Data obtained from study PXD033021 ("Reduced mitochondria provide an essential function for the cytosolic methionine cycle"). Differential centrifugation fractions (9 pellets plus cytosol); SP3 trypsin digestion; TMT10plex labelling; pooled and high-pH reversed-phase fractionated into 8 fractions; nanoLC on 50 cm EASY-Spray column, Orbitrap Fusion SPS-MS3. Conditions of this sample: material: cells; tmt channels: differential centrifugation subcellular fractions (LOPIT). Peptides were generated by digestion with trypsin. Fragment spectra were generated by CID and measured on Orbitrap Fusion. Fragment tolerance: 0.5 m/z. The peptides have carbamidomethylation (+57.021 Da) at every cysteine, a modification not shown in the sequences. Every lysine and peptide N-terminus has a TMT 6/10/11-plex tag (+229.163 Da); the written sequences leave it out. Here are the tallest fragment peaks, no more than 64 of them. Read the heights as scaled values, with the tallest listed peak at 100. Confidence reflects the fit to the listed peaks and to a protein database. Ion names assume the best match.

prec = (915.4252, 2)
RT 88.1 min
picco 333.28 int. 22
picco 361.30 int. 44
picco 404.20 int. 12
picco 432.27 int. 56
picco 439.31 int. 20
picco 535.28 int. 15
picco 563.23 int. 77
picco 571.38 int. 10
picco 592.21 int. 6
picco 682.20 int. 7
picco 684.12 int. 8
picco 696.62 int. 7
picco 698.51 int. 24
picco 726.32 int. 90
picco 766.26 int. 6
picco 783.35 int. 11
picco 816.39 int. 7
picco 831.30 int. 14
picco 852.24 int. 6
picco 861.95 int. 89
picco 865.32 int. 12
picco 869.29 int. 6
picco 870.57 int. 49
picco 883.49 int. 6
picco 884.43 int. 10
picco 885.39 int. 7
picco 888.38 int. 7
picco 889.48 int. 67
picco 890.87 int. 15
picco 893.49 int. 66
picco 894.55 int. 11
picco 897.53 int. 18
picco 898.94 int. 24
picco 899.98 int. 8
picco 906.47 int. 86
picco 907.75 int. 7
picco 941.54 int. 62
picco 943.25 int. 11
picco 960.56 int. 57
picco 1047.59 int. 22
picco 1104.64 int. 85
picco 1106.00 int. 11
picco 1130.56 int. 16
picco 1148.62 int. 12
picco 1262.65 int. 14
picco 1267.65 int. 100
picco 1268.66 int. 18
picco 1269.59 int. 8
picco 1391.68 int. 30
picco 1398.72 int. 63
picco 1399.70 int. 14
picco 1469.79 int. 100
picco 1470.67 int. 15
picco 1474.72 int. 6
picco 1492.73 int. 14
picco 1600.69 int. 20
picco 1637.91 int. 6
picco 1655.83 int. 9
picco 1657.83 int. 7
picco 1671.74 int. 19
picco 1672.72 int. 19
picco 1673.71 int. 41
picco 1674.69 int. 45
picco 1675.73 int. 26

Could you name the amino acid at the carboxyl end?
Residue: arginine (R).

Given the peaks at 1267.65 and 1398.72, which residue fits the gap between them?
Spacing 131.07 -> methionine (M), residue mass 131.04.

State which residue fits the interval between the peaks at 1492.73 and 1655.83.
The peaks are 163.10 apart, matching tyrosine (Y) with residue mass 163.06.

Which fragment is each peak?
439.31 [y3 +TYR], 783.35 [y6 +TNE], 870.57 [y7 +S], 941.54 [y8 +A], 1104.64 [y9 +Y], 1267.65 [y10 +Y], 1398.72 [y11 +M], 1469.79 [y12 +A], 361.30 [b1 +M], 432.27 [b2 +A], 563.23 [b3 +M], 726.32 [b4 +Y], 889.48 [b5 +Y], 960.56 [b6 +A], 1047.59 [b7 +S], 1148.62 [b8 +T], 1262.65 [b9 +N], 1391.68 [b10 +E], 1492.73 [b11 +T], 1655.83 [b12 +Y], 1130.56 [b8-H2O], 1474.72 [b11-H2O], 1637.91 [b12-H2O], 333.28 [a1], 404.20 [a2], 535.28 [a3], 698.51 [a4], 906.47 [prec-H2O++], 1268.66 [y10 isotope], 1399.70 [y11 isotope], 1470.67 [y12 isotope]

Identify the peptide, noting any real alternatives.
1) MAMYYASTNETYR 99%

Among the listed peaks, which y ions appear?
y3, y6, y7, y8, y9, y10, y11 and y12.

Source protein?
START domain-containing protein (PAPYR_13393, A0ABQ8U3T0), residues 192 to 204.

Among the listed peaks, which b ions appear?
b1, b2, b3, b4, b5, b6, b7, b8, b9, b10, b11 and b12.